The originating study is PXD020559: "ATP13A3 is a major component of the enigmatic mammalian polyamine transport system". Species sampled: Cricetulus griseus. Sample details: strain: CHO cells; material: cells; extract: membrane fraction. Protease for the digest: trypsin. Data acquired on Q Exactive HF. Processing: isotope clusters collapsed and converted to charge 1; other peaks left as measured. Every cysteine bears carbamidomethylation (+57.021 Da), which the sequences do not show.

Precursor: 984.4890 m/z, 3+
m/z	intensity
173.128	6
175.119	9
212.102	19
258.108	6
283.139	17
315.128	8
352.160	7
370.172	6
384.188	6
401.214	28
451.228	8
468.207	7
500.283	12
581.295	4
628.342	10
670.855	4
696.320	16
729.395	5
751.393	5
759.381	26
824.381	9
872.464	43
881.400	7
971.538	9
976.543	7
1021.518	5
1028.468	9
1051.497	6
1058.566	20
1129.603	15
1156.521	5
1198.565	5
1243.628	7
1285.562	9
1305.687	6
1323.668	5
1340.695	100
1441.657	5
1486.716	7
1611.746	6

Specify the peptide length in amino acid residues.
28 amino acid residues.

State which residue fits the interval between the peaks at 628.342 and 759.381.
With a residue mass of 131.040, methionine (M) matches the gap of 131.039.

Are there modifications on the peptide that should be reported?
No modifications to list.

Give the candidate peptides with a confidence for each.
VAPPSADLDQGFQEGVPNASVIMQVPER, high

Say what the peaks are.
175.119 → y1
212.102 → int PN
258.108 → int QE
283.139 → int PNA
315.128 → int QEG
370.172 → int PNAS
384.188 → y3-17
401.214 → y3
468.207 → int PPSAD
500.283 → y4
581.295 → int PPSADL
628.342 → y5
670.855 → y12^2
751.393 → b8
759.381 → y6
872.464 → y7
971.538 → y8
1051.497 → b11
1058.566 → y9
1129.603 → y10
1198.565 → b12
1243.628 → y11
1323.668 → y12-17
1340.695 → y12
1611.746 → b16

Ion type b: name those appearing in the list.
b8, b11, b12 and b16.

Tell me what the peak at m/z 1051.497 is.
At m/z 1051.497: b11, corresponding to the first 11 residues (VAPPSADLDQG), charge 1+.